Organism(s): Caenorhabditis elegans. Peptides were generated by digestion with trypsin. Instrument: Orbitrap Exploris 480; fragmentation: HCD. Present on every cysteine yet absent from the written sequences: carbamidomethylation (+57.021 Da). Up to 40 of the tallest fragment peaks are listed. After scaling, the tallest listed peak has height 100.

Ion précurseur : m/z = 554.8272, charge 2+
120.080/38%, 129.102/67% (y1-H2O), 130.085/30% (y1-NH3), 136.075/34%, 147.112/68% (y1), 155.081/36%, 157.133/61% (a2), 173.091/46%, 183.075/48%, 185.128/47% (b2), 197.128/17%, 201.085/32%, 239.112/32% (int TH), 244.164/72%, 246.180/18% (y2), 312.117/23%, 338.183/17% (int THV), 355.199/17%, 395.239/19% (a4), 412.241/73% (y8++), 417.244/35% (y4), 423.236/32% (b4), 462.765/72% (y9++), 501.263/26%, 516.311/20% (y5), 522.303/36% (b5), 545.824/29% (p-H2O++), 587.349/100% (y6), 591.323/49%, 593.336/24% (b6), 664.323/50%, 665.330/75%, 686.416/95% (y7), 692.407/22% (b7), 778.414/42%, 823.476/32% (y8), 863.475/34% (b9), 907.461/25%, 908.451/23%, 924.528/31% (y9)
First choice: ALTHVAVGNVK
Assignment confidence: very strong
Next best: -
Modified residues: none
Share of listed intensity explained: 60%
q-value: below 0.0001
Protein match: 26S proteasome non-ATPase regulatory subunit 5 (CELE_F35G12.12, Q20058)
Position in protein: 380-390
Organism: Caenorhabditis elegans
Observed mass: 1107.640 Da
Residues whose order the peaks leave open: A1-L2, G8-N9